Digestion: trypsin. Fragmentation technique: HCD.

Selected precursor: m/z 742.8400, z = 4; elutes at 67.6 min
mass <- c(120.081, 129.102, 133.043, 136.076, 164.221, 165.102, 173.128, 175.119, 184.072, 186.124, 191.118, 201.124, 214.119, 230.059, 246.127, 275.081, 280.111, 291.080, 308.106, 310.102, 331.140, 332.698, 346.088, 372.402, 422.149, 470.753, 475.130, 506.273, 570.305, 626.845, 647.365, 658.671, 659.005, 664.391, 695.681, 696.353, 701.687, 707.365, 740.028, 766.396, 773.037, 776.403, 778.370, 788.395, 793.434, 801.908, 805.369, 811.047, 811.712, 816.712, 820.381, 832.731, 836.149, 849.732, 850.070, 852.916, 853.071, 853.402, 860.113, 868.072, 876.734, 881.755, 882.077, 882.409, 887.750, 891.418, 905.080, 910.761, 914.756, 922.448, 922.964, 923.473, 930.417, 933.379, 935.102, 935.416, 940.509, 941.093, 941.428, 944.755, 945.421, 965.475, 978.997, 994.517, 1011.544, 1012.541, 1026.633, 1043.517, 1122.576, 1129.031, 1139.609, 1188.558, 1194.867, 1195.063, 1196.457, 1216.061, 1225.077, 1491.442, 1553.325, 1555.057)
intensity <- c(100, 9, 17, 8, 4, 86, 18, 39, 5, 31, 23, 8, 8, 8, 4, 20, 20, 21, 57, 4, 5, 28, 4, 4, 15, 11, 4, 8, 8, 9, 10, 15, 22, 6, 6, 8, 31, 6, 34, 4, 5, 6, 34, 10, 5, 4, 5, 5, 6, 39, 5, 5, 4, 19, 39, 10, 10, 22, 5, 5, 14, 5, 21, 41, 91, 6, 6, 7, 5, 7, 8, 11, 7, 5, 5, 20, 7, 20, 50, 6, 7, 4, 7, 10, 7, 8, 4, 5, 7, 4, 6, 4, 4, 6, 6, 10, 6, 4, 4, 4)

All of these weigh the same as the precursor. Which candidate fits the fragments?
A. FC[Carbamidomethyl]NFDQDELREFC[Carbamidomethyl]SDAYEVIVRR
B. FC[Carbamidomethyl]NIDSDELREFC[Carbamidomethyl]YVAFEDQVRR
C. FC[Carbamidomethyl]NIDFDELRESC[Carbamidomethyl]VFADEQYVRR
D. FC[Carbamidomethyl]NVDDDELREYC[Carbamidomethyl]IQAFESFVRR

Answer: D

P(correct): 99%
Assignments: [(120.081, "immonium F"), (133.043, "immonium C(cam)"), (136.076, "immonium Y"), (175.119, "y1"), (186.124, "internal-NV-28"), (214.119, "internal-NV"), (275.081, "internal-C[Carbamidomethyl]N"), (280.111, "a2"), (308.106, "b2"), (332.698, "y5(2+)"), (346.088, "internal-DDD"), (422.149, "b3"), (470.753, "y7(2+)"), (475.130, "internal-DDDE"), (506.273, "y8(2+)"), (570.305, "y9(2+)"), (626.845, "y10(2+)"), (647.365, "y5-17"), (658.671, "y15(3+)"), (659.005, "y15(3+) M+1"), (664.391, "y5"), (701.687, "y16(3+)"), (740.028, "y17(3+)"), (776.403, "y6-17"), (778.370, "y18(3+)"), (788.395, "y12(2+)"), (793.434, "y6"), (816.712, "y19(3+)"), (849.732, "y20(3+)"), (850.070, "y20(3+) M+1"), (852.916, "y13(2+)"), (887.750, "y21(3+)"), (922.448, "y14-17(2+)"), (923.473, "y7-17"), (940.509, "y7"), (941.093, "y22(3+)"), (941.428, "y22(3+) M+1"), (978.997, "y15-17(2+)"), (994.517, "y8-17"), (1011.544, "y8"), (1012.541, "y8 M+1"), (1043.517, "y16-17(2+)"), (1122.576, "y9-17"), (1216.061, "y19-17(2+)")]